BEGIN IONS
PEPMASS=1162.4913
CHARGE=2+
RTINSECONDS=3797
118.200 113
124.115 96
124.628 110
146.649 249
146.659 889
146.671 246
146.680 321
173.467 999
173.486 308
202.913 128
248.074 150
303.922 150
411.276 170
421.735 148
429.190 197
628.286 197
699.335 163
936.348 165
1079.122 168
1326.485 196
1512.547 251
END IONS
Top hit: ALEDAQALADAC[Carbamidomethyl]NADSGEMEDK (possible)
Marked peaks: 429.190 -> b4; 628.286 -> b6; 699.335 -> b7; 1326.485 -> y12; 1512.547 -> y14

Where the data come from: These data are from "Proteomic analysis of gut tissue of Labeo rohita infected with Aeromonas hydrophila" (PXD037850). Source species: Labeo rohita. SDS lysis, FASP trypsin digestion, C18 tip cleanup; 1 ug peptides on Easy-nLC 1200 with Orbitrap Fusion, 120 min gradient, DDA, label-free quantification. Conditions of this sample: material: intestine tissue; treatment: vehicle (PBS injection); time: 48 hours post infection. Protease used: trypsin. Instrument and fragmentation method: Orbitrap Fusion, HCD.